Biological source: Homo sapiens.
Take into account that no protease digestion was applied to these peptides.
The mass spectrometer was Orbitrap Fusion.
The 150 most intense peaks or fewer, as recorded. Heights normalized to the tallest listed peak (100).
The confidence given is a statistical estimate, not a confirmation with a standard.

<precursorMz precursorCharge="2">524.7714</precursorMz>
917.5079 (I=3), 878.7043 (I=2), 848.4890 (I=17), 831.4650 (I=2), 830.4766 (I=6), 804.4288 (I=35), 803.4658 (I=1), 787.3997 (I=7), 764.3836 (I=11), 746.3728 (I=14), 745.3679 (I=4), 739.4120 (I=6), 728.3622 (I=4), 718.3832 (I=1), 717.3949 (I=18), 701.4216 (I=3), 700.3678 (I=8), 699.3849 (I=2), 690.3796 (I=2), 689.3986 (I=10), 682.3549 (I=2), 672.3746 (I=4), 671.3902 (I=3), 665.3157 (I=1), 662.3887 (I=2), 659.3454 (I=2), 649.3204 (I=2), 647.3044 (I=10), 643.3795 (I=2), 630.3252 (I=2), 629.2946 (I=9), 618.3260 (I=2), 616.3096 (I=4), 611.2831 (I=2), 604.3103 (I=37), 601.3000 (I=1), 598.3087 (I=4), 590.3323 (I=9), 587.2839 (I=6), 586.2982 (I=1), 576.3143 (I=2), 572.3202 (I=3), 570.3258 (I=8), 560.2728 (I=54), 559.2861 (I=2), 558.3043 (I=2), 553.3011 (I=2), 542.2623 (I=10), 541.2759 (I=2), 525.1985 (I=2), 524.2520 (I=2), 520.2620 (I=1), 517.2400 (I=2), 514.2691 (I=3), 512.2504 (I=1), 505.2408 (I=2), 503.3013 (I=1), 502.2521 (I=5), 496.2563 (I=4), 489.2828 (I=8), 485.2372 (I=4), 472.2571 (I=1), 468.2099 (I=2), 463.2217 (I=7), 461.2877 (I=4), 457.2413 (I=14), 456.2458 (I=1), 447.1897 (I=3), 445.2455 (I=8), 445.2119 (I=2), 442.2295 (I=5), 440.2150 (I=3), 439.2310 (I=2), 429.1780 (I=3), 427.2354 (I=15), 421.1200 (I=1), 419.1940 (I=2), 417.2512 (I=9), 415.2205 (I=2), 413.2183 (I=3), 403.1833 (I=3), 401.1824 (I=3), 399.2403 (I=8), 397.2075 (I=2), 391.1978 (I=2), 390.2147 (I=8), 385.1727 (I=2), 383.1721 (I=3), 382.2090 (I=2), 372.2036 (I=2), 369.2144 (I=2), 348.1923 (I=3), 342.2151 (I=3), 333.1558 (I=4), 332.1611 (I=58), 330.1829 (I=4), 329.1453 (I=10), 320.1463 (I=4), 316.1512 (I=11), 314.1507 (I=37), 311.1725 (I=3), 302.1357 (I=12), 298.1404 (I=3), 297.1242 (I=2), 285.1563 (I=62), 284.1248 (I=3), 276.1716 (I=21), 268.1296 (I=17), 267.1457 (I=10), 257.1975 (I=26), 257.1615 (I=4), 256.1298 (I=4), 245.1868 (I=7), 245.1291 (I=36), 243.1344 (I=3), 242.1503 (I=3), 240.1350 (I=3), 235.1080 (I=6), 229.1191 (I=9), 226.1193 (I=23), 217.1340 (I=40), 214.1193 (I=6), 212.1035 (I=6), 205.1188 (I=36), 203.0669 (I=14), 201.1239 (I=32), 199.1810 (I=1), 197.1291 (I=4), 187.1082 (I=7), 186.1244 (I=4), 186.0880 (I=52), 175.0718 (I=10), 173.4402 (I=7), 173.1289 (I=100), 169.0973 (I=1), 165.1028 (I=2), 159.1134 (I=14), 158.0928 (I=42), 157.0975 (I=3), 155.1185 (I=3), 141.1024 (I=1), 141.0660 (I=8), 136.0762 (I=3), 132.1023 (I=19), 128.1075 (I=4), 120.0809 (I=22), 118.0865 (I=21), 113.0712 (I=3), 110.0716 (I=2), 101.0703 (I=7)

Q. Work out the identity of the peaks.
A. 118.0865 y1 +V; 205.1188 y2 +S; 320.1463 y3 +D; 520.2620 y5 +SL; 764.3836 y7 +PF; 186.0880 b2 +NA; 285.1563 b3 +V; 382.2090 b4 +P; 616.3096 b6 +FS; 187.1082 y2-H2O; 302.1357 y3-H2O; 415.2205 y4-H2O; 502.2521 y5-H2O; 649.3204 y6-H2O; 746.3728 y7-H2O; 267.1457 b3-H2O; 268.1296 b3-NH3; 512.2504 b5-NH3; 158.0928 a2; 257.1615 a3; 298.1404 SLD-H2O internal; 314.1507 PFS-H2O internal; 316.1512 SLD internal; 332.1611 PFS internal; 403.1833 SLDS internal; 445.2455 PFSL internal; 463.2217 FSLD internal; 560.2728 PFSLD internal; 647.3044 PFSLDS internal; 120.0809 immonium F

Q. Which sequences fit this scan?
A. NAVPFSLDSV
Probability correct: 99%
Likely co-fragmented peptide: TVFKNVDLL [z=2] - 132.1023 y1; 201.1239 b2; 245.1868 y2; 348.1923 b3; 590.3323 b5; 689.3986 b6; 701.4216 y6; 804.4288 b7; 848.4890 y7; 917.5079 b8